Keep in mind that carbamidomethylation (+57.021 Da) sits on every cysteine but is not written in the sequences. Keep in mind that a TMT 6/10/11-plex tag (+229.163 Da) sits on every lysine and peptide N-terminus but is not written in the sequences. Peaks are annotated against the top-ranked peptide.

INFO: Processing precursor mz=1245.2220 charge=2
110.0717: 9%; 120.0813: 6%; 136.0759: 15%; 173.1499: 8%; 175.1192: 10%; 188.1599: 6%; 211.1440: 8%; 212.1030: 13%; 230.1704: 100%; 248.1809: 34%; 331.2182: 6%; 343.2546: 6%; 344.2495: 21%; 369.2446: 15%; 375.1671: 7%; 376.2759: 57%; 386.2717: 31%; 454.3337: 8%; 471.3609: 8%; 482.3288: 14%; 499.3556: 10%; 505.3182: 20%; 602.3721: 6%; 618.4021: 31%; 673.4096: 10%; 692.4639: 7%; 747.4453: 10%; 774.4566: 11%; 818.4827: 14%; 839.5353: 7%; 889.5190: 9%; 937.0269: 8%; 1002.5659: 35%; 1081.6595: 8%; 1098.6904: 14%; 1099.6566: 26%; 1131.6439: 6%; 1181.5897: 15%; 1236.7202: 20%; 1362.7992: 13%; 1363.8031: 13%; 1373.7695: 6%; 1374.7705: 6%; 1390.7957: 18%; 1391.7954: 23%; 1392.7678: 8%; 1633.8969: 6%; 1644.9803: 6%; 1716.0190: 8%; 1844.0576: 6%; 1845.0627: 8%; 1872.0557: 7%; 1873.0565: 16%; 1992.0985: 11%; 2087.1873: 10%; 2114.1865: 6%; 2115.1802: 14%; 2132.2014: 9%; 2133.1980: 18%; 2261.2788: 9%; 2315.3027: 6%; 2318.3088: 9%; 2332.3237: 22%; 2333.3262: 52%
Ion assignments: y1+ +K at 376.2759 | y2+ +E at 505.3182 | y3+ +L at 618.4021 | y4+ +E at 747.4453 | y5+ +A at 818.4827 | y6+ +A at 889.5190 | y8+ +PL at 1099.6566 | y12+ at 1633.8969 | b1+ +R at 386.2717 | b2+ +I at 499.3556 | b7+ at 1098.6904 | b9+ +YE at 1390.7957 | b14+ at 1872.0557 | b16+ +LE at 2114.1865 | b2-NH3+ at 482.3288 | b4-NH3+ at 692.4639 | b5-NH3+ at 839.5353 | b7-NH3+ at 1081.6595 | b9-NH3+ at 1373.7695 | a2+ at 471.3609 | a9+ at 1362.7992 | a14+ at 1844.0576 | parent-NH3++ at 1236.7202 | immonium F at 120.0813 | immonium Y at 136.0759 | intact tag at 230.1704 | a9+ iso1 at 1363.8031 | b9-NH3+ iso1 at 1374.7705 | b9+ iso1 at 1391.7954 | a14+ iso1 at 1845.0627 | b16+ iso1 at 2115.1802
Assignment: RIPLFLEYEPLAAELEK (confidence 99%)
Modifications: only the fixed ones; Calculated mass: 2488.4347 Da; Error: -2.1 ppm; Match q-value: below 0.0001; Order not fixed by the main ion series: P3-F5, L6-E7, Y8-E9, P10-L11

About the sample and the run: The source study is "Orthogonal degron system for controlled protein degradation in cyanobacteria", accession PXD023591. The sample is from Synechococcus elongatus PCC 7942 = FACHB-805. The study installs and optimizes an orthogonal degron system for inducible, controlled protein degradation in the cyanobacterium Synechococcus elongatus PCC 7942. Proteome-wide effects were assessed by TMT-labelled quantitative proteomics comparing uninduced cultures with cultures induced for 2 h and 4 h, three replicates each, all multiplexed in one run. The sample: strain: PCC 7942; method: TMT labelling, nanoLC-MS/MS Q Exactive HF-X, HCD DDA; mixed conditions: uninduced, 2 h induced, 4 h induced degron system (3 replicates each). Enzymatic digestion was performed using trypsin.